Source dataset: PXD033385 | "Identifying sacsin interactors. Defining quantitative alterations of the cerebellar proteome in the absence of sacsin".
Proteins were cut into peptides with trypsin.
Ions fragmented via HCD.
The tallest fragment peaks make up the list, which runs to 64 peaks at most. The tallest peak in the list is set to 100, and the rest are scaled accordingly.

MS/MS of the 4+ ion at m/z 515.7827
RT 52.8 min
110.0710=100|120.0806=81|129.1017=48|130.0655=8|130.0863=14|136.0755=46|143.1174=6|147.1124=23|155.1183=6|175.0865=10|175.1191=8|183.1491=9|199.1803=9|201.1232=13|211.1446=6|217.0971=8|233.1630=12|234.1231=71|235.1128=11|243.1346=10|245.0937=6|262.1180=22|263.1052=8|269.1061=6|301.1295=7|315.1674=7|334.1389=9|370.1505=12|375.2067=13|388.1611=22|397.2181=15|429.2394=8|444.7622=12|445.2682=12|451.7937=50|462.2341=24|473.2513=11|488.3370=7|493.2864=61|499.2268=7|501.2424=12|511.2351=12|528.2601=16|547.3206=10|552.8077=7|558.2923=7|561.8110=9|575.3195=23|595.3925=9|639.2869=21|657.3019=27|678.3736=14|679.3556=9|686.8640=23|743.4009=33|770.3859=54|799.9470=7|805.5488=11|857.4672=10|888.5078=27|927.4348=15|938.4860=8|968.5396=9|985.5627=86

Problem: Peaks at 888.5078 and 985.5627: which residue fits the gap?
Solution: They sit 97.0549 apart, and that matches proline (P) (residue mass 97.0528).

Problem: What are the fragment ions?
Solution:
y1 +K 147.1124
y3 +PM 375.2067
y5 +FR 678.3736
y7 +PI 888.5078
y7++ 444.7622
y8 +P 985.5627
y8++ 493.2864
y9++ +H 561.8110
y10+++ +Y 429.2394
y11++ +S 686.8640
y12++ +L 743.4009
y13++ +I 799.9470
b3 +KAD 315.1674
b4 +F 462.2341
b5 +I 575.3195
b8 +LSY 938.4860
y1-H2O 129.1017
y1-NH3 130.0863
y8-NH3 968.5396
b5-NH3 558.2923
a5 547.3206
internal PI-CO 183.1491
internal LS 201.1232
internal PI 211.1446
internal YH 301.1295
internal ADF 334.1389
internal SYH-H2O 370.1505
internal SYH 388.1611
internal LSYH 501.2424
imm H 110.0710
imm F 120.0806
imm Y 136.0755
y7++ 13C 445.2682

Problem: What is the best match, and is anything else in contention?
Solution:
#1 KADFILSYHPPIFRPMK (confident)
Probable co-eluting peptide: NFLEMHQL, charge 2, m/z 516.25; its peaks: b2 262.1180, y3 397.2181, y4 528.2601, y5 657.3019, y6 770.3859